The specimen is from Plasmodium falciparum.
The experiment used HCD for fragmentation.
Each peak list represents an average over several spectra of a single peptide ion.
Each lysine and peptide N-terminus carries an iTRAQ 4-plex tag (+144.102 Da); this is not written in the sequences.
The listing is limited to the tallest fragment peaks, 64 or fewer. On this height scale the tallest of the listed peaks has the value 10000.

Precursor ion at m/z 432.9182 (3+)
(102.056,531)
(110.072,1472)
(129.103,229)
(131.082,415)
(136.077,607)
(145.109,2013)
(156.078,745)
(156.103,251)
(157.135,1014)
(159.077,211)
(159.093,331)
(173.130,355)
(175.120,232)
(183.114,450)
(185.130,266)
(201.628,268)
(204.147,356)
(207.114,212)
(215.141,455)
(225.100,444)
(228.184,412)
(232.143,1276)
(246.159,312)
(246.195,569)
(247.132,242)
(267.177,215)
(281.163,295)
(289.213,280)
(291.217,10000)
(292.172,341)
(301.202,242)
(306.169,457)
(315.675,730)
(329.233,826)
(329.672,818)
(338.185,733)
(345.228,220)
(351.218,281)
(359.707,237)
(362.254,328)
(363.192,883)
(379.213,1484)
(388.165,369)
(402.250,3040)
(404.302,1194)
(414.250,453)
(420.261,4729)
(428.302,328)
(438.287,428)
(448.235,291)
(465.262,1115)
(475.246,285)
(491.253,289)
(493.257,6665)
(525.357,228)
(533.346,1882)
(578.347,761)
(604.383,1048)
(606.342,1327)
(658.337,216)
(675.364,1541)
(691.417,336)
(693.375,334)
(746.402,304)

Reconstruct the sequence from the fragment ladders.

The precursor's neutral mass is 1295.733 Da, given m/z 432.9182 and charge 3+.

y series read C-terminus first; origin at water plus a proton (19.018):
y1 291.217: +272.199 = K(+144.10)
y2 420.261: +129.044 = E
y3 533.346: +113.085 = L/I
y4 604.383: +71.037 = A
y5 691.417: +87.034 = S
End of the y ladder to MH+: 605.32 = a gap of unknown composition

The b series goes from the N-terminus, and its starting value is a proton (1.007):
b1 232.143: +231.136 = S with the terminal +144.10
b2 379.213: +147.070 = F
b3 493.257: +114.044 = N
b4 606.342: +113.085 = L/I
b5 693.375: +87.033 = S

We match the spectrum to SFNLSALEK, calculated mass 1295.733 Da. The mass differences alone cannot distinguish L from I.

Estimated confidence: very high, 99%
What each peak is: y1 (291.217), b3 (493.257), y2 (420.261), y2-H2O (402.250), tag ion (145.109), y3 (533.346), b5-H2O (675.364), b2 (379.213), b4 (606.342), b1 (232.143), a3 (465.262), y4 (604.383), AL-CO internal (157.135), a4 (578.347), immonium E (102.056), SA-CO internal (131.082), a1 (204.147), y5 (691.417), b5 (693.375), b6-H2O (746.402), b3-H2O (475.246), a2 (351.218), y2-H2O 2+ (201.628), AL internal (185.130), y3 2+ (267.177), SA internal (159.077)